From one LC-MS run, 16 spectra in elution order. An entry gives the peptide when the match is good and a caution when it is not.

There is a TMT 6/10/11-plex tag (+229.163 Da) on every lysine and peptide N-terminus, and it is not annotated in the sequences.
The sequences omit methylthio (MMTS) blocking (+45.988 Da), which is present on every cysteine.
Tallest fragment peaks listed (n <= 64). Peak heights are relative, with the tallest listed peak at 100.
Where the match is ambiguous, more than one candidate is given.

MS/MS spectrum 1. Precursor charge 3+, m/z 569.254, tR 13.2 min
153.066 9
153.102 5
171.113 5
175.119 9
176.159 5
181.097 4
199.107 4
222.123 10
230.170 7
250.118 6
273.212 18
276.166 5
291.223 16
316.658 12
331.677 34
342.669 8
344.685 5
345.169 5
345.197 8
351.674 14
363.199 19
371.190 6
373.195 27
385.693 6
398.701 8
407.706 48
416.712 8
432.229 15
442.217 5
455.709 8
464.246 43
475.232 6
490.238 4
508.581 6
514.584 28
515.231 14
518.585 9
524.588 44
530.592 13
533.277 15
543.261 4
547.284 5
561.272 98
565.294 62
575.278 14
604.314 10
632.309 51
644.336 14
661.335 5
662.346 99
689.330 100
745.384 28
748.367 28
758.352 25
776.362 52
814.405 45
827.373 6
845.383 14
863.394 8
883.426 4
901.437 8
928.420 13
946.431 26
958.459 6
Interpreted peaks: y1 +R (175.119), y2 +T (276.166), y3 +S (363.199), y4 +T (464.246), y5 +T (565.294), y6 +P (662.346), y6(2+) (331.677), b1 +D (345.197), b2 +S (432.229), b3 +E (561.272), b4 +A (632.309), b5 +G (689.330), b6 +S (776.362), b7 +S (863.394), y5-H2O (547.284), y6-H2O (644.336), y7-H3PO4 (745.384), y7-H3PO4(2+) (373.195), y8-H3PO4(2+) (416.712), b3-H2O (543.261), b6-H2O (758.352), b7-H2O (845.383), b8-H3PO4 (946.431), a3 (533.277), a4 (604.314), a5 (661.335), a6 (748.367), int(PT-CO) (171.113), int(PT-H2O) (181.097), int(PT) (199.107), cleaved tag (230.170)
Peptide: DSEAGSST(ph)PTTSTR
Assignment confidence: 99%
Could also be: none in contention

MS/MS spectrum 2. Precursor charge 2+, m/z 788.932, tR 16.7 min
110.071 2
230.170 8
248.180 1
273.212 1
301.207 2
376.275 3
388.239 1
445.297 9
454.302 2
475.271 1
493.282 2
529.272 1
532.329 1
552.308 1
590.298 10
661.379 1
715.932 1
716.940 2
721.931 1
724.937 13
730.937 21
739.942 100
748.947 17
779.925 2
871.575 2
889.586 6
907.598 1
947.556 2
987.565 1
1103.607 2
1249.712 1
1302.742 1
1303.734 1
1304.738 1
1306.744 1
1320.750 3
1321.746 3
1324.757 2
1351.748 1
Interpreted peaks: y1 +K (376.275), y4 +KSS(ph) (987.565), b1 +A (301.207), b2 +S (388.239), b3 +S (475.271), b4 +D (590.298), b5 +K (947.556), y2-H3PO4 (445.297), y3-H3PO4 (532.329), y4-H3PO4 (889.586), b7-H3PO4 (1103.607), b7-H3PO4(2+) (552.308), a1 (273.212), parent-H3PO4(2+) (739.942), parent-H2O(2+) (779.925), cleaved tag (230.170)
Peptide: ASSDKSS(ph)K
Assignment confidence: 55%
Could also be: ASSDKS(ph)SK, 45%

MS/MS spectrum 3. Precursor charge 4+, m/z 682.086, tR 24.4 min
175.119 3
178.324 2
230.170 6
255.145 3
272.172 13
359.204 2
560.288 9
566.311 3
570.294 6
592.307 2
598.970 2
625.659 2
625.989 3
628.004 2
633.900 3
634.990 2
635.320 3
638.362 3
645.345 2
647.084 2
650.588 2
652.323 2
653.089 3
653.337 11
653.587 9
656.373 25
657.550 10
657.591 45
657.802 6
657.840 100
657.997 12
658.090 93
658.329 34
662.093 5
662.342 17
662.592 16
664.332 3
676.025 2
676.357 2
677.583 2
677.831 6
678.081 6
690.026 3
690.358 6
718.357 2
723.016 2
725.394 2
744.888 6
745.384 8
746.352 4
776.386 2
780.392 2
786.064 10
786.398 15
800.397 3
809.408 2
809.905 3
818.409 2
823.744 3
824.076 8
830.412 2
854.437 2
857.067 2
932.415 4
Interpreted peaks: y1 +R (175.119), y2 +P (272.172), y3 +S (359.204), y6 +PTV (656.373), y13(3+) (598.970), b4 (560.288), b6 +GE (746.352), b11(2+) (744.888), b12(2+) +E (809.408), b14(3+) +RE (634.990), y2-NH3 (255.145), y6-H2O (638.362), y7-H3PO4 (725.394), y8-H3PO4 (854.437), y10-H3PO4(2+) (570.294), b12-H2O(2+) (800.397), a6 (718.357), parent-H3PO4(4+) (657.591), parent-H2O(4+) (677.583), parent-NH3(4+) (677.831), cleaved tag (230.170), b14(3+) iso1 (635.320), parent-H3PO4(4+) iso1 (657.840), parent-H3PO4(4+) iso2 (658.090), parent-NH3(4+) iso1 (678.081), b11(2+) iso1 (745.384), b12(2+) iso1 (809.905)
Peptide: AGSDGEANKAEERES(ph)PTVSPR
Assignment confidence: 98%
Could also be: none in contention

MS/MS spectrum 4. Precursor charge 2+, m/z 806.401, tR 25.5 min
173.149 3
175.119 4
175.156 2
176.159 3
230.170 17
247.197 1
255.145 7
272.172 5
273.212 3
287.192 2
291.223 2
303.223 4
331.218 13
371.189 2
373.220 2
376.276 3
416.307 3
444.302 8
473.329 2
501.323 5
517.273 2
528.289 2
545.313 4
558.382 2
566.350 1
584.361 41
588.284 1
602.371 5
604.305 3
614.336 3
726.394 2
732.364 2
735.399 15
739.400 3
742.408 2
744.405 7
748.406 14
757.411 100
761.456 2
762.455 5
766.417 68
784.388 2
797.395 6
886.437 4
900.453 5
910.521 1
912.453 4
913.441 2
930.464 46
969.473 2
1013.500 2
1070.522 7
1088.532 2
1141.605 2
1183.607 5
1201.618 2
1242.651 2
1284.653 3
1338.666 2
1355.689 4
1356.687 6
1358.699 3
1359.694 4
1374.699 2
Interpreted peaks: y1 +R (175.119), y2 +P (272.172), y3 +T (373.220), y5 +GS (517.273), y6 +S (604.305), y7 +Q (732.364), y9 +PT (930.464), b1 +T (331.218), b2 +L (444.302), b3 +G (501.323), y2-NH3 (255.145), y9-H2O (912.453), y9-NH3 (913.441), y10-H3PO4 (1013.500), y11-H3PO4 (1070.522), y12-H3PO4 (1183.607), b4-H3PO4 (584.361), b7-H3PO4 (910.521), b10-H3PO4 (1141.605), b11-H3PO4 (1242.651), a1 (303.223), a2 (416.307), a3 (473.329), parent-H3PO4(2+) (757.411), parent-H2O(2+) (797.395), cleaved tag (230.170)
Peptide: TLGT(ph)PTQSGSTPR
Assignment confidence: 98%
Could also be: none in contention

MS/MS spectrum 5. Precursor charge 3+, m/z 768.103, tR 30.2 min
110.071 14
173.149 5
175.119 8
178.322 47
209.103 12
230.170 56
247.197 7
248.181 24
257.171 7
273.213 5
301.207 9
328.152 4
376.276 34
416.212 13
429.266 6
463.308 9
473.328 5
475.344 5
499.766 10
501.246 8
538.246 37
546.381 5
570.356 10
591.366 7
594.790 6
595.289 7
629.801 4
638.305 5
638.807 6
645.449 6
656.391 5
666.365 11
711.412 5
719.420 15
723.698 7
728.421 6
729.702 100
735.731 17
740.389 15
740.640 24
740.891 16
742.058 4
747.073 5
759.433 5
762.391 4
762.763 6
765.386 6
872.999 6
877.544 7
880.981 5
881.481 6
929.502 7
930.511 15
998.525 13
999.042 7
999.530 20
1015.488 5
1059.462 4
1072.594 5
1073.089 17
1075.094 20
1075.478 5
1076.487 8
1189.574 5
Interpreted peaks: y1 +K (376.276), y4 +SGA (591.366), y5 +Q (719.420), y14(2+) (880.981), b1 +A (301.207), b2 +Q (429.266), b5 +IGG (656.391), a1 (273.213), cleaved tag (230.170), y14(2+) iso1 (881.481)
Peptide: AQIGGPEAGKSEQSGAK
Assignment confidence: 90%
Could also be: none in contention

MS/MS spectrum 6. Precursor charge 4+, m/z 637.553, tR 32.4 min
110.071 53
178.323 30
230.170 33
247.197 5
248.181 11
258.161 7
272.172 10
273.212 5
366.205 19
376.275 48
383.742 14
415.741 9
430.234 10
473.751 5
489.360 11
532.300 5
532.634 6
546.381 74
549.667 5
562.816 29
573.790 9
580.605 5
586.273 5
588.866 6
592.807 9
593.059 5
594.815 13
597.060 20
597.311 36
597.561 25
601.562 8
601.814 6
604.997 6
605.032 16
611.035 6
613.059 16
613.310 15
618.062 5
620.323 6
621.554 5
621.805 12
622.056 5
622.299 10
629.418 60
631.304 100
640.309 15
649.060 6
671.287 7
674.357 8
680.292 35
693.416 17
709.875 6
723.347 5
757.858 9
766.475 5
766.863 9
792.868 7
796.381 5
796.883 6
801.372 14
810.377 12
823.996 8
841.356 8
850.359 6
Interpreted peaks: y1 +K (376.275), y2 +I (489.360), y3 +G (546.381), y4 +M(ox) (693.416), y5(2+) +H (415.741), y9(2+) (594.815), b2(2+) +ER (258.161), b9(2+) (680.292), y4-CH4SO (629.418), y5-CH4SO (766.475), y5-CH4SO(2+) (383.742), y9-CH4SO(2+) (562.816), b4-H3PO4(2+) (366.205), b5-H3PO4(2+) (430.234), b6-H3PO4(2+) (473.751), b8-H3PO4(2+) (573.790), b9-H3PO4(2+) (631.304), b9-H2O(2+) (671.287), b11-H3PO4(2+) (723.347), b12-H3PO4(2+) (766.863), b13-H3PO4(2+) (810.377), b13-H2O(2+) (850.359), parent-H3PO4(4+) (613.059), parent-CH4SO(4+) (621.554), immonium H (110.071), cleaved tag (230.170), parent-H3PO4(4+) iso1 (613.310), parent-CH4SO(4+) iso1 (621.805), parent-CH4SO(4+) iso2 (622.056)
Peptide: ERFS(ph)QSAEDPSSSHM(ox)GIK
Assignment confidence: 99%
Could also be: none in contention

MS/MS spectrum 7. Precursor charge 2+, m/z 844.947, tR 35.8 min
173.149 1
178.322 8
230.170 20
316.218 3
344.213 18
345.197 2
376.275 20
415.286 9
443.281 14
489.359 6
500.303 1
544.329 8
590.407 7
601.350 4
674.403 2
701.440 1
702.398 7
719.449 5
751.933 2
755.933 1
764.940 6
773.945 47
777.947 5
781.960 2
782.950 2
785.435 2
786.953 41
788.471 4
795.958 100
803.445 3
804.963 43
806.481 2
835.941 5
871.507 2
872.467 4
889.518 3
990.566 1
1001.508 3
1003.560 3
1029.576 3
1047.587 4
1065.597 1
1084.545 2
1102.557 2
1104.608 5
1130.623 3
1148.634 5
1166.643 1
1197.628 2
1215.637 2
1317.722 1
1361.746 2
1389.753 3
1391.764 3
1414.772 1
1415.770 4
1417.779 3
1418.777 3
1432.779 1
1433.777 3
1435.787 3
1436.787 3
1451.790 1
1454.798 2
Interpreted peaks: y1 +K (376.275), y2 +I (489.359), y3 +T (590.407), y4 +E (719.449), b1 +N (344.213), b2 +V (443.281), b3 +T (544.329), b4 +G (601.350), b5 +T (702.398), b6 +T (803.445), y4-H2O (701.440), y5-H3PO4 (788.471), y6-H3PO4 (889.518), y7-H3PO4 (990.566), y8-H3PO4 (1047.587), y9-H3PO4 (1148.634), b6-H2O (785.435), b7-H3PO4 (872.467), b8-H3PO4 (1001.508), b9-H3PO4 (1102.557), b10-H3PO4 (1215.637), a1 (316.218), a2 (415.286), a5 (674.403), parent-H3PO4(2+) (795.958), parent-H2O(2+) (835.941), cleaved tag (230.170)
Peptide: NVTGTTS(ph)ETIK
Assignment confidence: 90%
Could also be: NVTGTT(ph)SETIK, 10%

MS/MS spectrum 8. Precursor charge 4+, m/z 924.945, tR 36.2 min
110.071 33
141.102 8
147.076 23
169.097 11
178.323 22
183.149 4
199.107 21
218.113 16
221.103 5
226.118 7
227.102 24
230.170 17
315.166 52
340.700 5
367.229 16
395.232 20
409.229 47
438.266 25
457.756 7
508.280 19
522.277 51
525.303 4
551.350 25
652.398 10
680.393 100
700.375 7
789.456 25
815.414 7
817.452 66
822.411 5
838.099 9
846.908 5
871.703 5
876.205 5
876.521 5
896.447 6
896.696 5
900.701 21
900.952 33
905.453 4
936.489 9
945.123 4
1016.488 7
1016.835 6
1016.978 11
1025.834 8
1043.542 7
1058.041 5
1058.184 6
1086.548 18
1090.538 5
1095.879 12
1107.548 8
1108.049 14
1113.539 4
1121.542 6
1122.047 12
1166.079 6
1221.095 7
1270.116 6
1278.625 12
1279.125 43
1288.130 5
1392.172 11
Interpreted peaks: y1 +Q (147.076), y2 +A (218.113), y3 +P (315.166), y5 +PI (525.303), b1 +H (367.229), b2 +A (438.266), b3 +L (551.350), b4 +E (680.393), b4(2+) (340.700), b5 +H (817.452), b5(2+) (409.229), b6(2+) +P (457.756), b7 +E (1043.542), b7(2+) (522.277), y5-NH3 (508.280), y18-H3PO4(2+) (936.489), y24-H3PO4(2+) (1278.625), a4 (652.398), a5 (789.456), int(PA-CO) (141.102), int(PA) (169.097), int(PE-CO) (199.107), int(PQ) (226.118), int(PE) (227.102), immonium H (110.071), cleaved tag (230.170)
Peptide: HALEHPEPESEQNGLERPGSGRET(ph)PQPIPAQ
Assignment confidence: 70%
Could also be: HALEHPEPESEQNGLERPGS(ph)GRETPQPIPAQ, 15%

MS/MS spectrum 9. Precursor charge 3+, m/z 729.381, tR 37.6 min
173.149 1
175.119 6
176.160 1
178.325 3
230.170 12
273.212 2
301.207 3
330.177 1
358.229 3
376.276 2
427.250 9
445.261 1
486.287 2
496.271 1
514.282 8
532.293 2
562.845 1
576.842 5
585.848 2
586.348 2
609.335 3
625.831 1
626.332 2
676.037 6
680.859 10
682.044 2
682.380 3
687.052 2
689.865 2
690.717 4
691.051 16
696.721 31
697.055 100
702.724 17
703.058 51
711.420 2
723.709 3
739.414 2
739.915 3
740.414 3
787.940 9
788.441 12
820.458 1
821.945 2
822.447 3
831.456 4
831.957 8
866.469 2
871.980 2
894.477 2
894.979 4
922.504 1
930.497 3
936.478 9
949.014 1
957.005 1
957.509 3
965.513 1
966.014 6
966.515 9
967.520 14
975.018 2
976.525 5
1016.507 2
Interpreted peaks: y1 +R (175.119), y5 (609.335), y8 +PTE (936.478), y11(2+) +PSK (739.414), y12(2+) +P (787.940), b1 +A (301.207), b2 +G (358.229), b3 +S (445.261), b8(2+) (625.831), y3-NH3 (330.177), y10-NH3(2+) (682.380), y13-H3PO4(2+) (822.447), y15-H3PO4(2+) (894.477), b3-H2O (427.250), b4-H3PO4 (514.282), b8-H3PO4(2+) (576.842), b11-H3PO4(2+) (740.414), b12-H3PO4(2+) (821.945), a1 (273.212), parent-H3PO4(3+) (696.721), parent-NH3(3+) (723.709), cleaved tag (230.170), b8(2+) iso1 (626.332), y11(2+) iso1 (739.915), y12(2+) iso1 (788.441)
Peptide: AGSS(ph)PPSKPTEYVTAR
Assignment confidence: 90%
Could also be: AGS(ph)SPPSKPTEYVTAR, 10%

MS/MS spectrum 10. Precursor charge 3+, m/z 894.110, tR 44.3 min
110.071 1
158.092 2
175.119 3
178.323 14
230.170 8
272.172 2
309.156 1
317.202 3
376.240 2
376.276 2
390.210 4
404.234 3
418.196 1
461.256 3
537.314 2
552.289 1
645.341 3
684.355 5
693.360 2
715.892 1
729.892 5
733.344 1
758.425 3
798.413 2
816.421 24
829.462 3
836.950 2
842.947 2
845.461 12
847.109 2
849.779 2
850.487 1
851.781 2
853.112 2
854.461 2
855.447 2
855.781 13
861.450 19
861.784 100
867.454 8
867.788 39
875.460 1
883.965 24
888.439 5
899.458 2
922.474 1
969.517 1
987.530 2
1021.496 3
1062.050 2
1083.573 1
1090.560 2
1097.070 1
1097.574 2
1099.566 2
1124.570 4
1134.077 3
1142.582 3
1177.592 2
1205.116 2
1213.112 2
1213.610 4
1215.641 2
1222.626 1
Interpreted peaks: y1 +R (175.119), y4 +ASG (390.210), y8 (816.421), y13(2+) (733.344), b1 +S (317.202), b2 +S (404.234), b3 +G (461.256), b5 +PS (645.341), b6 +L (758.425), b7 +A (829.462), b9 +GT (987.530), b11 +VE (1215.641), b13(2+) +SR (729.892), y1-NH3 (158.092), y8-H2O (798.413), y9-H3PO4 (899.458), y11-H3PO4 (1124.570), y13-H3PO4(2+) (684.355), b9-H2O (969.517), b16-H3PO4(2+) (883.965), b20-H3PO4(2+) (1097.070), a2 (376.240), parent-H3PO4(3+) (861.450), parent-NH3(3+) (888.439), cleaved tag (230.170), b20-H3PO4(2+) iso1 (1097.574)
Peptide: SSGPSLAGTVESRPQT(ph)PLSEASGR
Assignment confidence: 95%
Could also be: none in contention

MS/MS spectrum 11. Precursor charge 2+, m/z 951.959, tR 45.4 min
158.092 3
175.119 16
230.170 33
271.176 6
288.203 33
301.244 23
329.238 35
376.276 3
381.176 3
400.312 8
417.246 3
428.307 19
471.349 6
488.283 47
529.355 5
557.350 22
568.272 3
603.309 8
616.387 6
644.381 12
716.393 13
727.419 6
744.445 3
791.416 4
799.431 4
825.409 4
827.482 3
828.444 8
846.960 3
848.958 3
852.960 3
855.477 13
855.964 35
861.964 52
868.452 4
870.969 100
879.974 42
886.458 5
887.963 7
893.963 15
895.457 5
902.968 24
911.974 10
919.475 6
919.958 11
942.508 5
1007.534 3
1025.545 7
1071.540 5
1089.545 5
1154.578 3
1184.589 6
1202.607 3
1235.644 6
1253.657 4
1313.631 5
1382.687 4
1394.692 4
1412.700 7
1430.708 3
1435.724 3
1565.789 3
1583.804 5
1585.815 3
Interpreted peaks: y1 +R (175.119), y2 +I (288.203), y3 +E (417.246), y4 +A (488.283), y5 +D (603.309), y6 +L (716.393), b1 +V (329.238), b2 +V (428.307), b3 +E (557.350), b4 +S (644.381), b5 +M(ox) (791.416), b6 +Q (919.475), y1-NH3 (158.092), y2-NH3 (271.176), y7-H3PO4 (799.431), y8-H3PO4 (886.458), b5-CH4SO (727.419), b6-CH4SO (855.477), b7-CH4SO (942.508), b8-H3PO4 (1089.545), a1 (301.244), a2 (400.312), a3 (529.355), a4 (616.387), parent-H3PO4(2+) (902.968), parent-CH4SO(2+) (919.958), cleaved tag (230.170)
Peptide: VVESM(ox)QST(ph)LDAEIR
Assignment confidence: 90%
Could also be: VVESM(ox)QS(ph)TLDAEIR, 10%

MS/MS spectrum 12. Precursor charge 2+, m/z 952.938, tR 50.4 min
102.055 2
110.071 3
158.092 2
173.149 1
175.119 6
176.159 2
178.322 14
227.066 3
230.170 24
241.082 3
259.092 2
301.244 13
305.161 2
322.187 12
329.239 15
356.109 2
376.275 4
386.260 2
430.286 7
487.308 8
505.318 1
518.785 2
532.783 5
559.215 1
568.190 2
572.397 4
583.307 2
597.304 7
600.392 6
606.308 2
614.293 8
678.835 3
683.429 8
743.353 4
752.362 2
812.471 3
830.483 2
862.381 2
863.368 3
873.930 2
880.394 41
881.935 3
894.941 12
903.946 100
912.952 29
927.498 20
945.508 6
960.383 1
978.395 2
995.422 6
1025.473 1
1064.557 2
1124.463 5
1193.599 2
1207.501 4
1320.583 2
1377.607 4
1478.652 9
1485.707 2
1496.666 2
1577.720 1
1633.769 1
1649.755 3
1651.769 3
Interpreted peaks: y1 +R (175.119), y2 +F (322.187), y4 +YE (614.293), y6 +HE (880.394), y7 +D (995.422), y8 +E (1124.463), b1 +V (329.239), b2 +T (430.286), b3 +G (487.308), b4 +L (600.392), b7 +T(ph)ED (1025.473), y1-NH3 (158.092), y2-NH3 (305.161), y6-H2O (862.381), y6-NH3 (863.368), y7-NH3 (978.395), y9-H3PO4 (1207.501), y10-H3PO4 (1320.583), y11-H3PO4 (1377.607), y12-H3PO4 (1478.652), b5-H3PO4 (683.429), b6-H3PO4 (812.471), b7-H3PO4 (927.498), b8-H3PO4 (1064.557), b8-H3PO4(2+) (532.783), b9-H3PO4 (1193.599), b9-H3PO4(2+) (597.304), b10-H3PO4(2+) (678.835), b11-H3PO4 (1485.707), b11-H3PO4(2+) (743.353), a1 (301.244), a4 (572.397), parent-H3PO4(2+) (903.946), int(HEYE) (559.215), immonium E (102.055), immonium H (110.071), cleaved tag (230.170)
Peptide: VTGLT(ph)EDHEYEFR
Assignment confidence: 99%
Could also be: none in contention

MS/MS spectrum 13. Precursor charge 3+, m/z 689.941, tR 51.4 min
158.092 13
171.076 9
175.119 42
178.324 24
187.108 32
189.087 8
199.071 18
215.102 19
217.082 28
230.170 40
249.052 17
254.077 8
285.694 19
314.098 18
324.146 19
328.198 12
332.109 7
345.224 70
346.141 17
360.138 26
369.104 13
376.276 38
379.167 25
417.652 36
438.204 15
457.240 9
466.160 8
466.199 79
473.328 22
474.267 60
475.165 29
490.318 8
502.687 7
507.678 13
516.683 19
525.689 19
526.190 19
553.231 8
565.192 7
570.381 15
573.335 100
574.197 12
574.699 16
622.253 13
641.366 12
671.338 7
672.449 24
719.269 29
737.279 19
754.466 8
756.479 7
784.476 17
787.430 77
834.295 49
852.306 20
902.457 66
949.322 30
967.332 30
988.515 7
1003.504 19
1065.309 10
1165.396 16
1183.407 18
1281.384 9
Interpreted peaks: y1 +R (175.119), y3 +GL (345.224), y4 +E (474.267), y5 +V (573.335), y7 +VD (787.430), y8 +D (902.457), y9 +T (1003.504), b1 +C (379.167), b2 +S (466.199), b3 +S (553.231), b7 (1065.309), b9 +TD (1281.384), y1-NH3 (158.092), y3-NH3 (328.198), y4-NH3 (457.240), y6-NH3 (671.338), b4-H3PO4 (622.253), b5-H3PO4 (737.279), b6-H3PO4 (852.306), b7-H3PO4 (967.332), b9-H3PO4 (1183.407), a2 (438.204), int(DV-CO) (187.108), int(DT-CO) (189.087), int(DT-H2O) (199.071), int(DV) (215.102), int(DT) (217.082), int(DDT-H2O) (314.098), int(DDT) (332.109), cleaved tag (230.170)
Peptide: CSSS(ph)DDDTDVDVEGLR
Assignment confidence: 95%
Could also be: none in contention

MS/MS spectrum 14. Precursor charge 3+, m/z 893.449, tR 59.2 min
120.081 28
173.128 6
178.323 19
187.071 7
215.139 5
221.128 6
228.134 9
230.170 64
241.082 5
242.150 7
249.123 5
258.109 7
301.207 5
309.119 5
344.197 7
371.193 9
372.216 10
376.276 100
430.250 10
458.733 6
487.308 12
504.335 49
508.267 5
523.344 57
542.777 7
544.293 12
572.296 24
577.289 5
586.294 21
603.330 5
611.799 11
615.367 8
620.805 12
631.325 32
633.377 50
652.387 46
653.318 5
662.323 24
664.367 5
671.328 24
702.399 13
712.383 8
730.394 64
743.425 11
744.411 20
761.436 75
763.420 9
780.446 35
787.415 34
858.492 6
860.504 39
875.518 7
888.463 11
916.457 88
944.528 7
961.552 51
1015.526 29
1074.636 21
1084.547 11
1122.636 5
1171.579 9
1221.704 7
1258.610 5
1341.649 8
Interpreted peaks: y1 +K (376.276), y2 +Q (504.335), y3 +E (633.377), y4 +Q (761.436), y5 +V (860.504), y6 +T (961.552), y7 +L (1074.636), y8 +F (1221.704), b1 +A (301.207), b2 +E (430.250), b3 +N (544.293), b4 +S (631.325), b5 +V (730.394), b6 +G (787.415), b7 +E (916.457), b8 +V (1015.526), y2-NH3 (487.308), y3-H2O (615.367), y4-H2O (743.425), y4-NH3 (744.411), y4-H2O(2+) (372.216), y6-NH3 (944.528), b5-H2O (712.383), b9-H3PO4 (1084.547), b10-H3PO4 (1171.579), b11-H3PO4 (1258.610), a4 (603.330), a5 (702.399), a7 (888.463), int(GE) (187.071), int(LT) (215.139), int(TF-CO) (221.128), int(VQ) (228.134), int(TF) (249.123), int(QE) (258.109), immonium F (120.081), cleaved tag (230.170)
Peptide: AENSVGEVS(ph)SSTFLTVQEQK
Assignment confidence: 90%
Could also be: AENSVGEVSS(ph)STFLTVQEQK, 10%

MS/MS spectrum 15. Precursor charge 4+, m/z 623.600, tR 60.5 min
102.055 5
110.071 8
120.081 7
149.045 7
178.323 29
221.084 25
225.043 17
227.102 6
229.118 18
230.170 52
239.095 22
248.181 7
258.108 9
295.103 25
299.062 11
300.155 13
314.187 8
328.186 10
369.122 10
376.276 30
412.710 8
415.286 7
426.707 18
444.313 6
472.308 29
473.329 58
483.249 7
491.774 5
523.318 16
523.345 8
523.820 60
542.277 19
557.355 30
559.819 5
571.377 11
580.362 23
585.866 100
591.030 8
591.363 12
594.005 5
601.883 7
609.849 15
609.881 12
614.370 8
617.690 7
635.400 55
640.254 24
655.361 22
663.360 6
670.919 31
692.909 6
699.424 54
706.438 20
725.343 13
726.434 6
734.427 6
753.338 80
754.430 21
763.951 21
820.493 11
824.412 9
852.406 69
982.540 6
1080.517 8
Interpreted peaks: y1 +K (376.276), y2 +P (473.329), y4 +PE (699.424), y6(2+) +GK (557.355), y7(2+) +G (585.866), y8(2+) +V (635.400), y9(2+) +A (670.919), y10(2+) +A (706.438), y11(2+) +D (763.951), y12(2+) +L (820.493), b4 (640.254), b5 +L (753.338), b6 +V (852.406), b8 +LD (1080.517), b4-H3PO4 (542.277), b5-H3PO4 (655.361), b6-H3PO4 (754.430), b8-H3PO4 (982.540), a5 (725.343), a6 (824.412), int(PE) (227.102), int(DL) (229.118), int(DAA) (258.108), int(LDA) (300.155), int(DLV) (328.186), int(GK) (415.286), int(GGK) (472.308), int(VGGK) (571.377), immonium E (102.055), cleaved tag (230.170)
Peptide: AGS(ph)DLVLDAAVGGKPEPK
Assignment confidence: 99%
Could also be: none in contention

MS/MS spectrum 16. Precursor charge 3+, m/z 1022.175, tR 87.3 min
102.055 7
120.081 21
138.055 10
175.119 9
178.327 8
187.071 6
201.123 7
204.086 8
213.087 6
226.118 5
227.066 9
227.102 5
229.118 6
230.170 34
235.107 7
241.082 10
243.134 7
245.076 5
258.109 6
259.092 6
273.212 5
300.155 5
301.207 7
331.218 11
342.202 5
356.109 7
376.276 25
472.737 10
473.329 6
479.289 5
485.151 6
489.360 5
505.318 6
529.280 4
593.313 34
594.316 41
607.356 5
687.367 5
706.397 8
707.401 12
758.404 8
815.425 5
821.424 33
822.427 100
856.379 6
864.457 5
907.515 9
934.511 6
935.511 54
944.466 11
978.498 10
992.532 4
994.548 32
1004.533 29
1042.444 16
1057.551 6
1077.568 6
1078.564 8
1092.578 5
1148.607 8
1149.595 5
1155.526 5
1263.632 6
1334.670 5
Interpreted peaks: y1 +R (175.119), y5 (607.356), y7 +QE (864.457), y8 +N (978.498), y9 +V (1077.568), y10 +A (1148.607), y11 +D (1263.632), y12 +A (1334.670), b1 +A (301.207), b6 (856.379), b8 +GE (1042.444), b9 +L (1155.526), b5-H3PO4 (687.367), b6-H3PO4 (758.404), b7-H3PO4 (815.425), b8-H3PO4 (944.466), b9-H3PO4 (1057.551), a1 (273.212), immonium E (102.055), immonium F (120.081), cleaved tag (230.170), y9 iso1 (1078.564)
Peptide: APS(ph)YGAGELLDFSLADAVNQEFLATR
Assignment confidence: 90%
Could also be: none in contention

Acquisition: The analysed material came from Mus musculus. The sample: strain: C57BL/6J; material: quadriceps muscle; extract: TiO2 phosphopeptide enrichment (acetyl-lysine flow-through); sex: male; mixed groups: young, aged, aged + Corylin, pooled reference. Protein cleavage by trypsin. Instrument used: Orbitrap Fusion Lumos.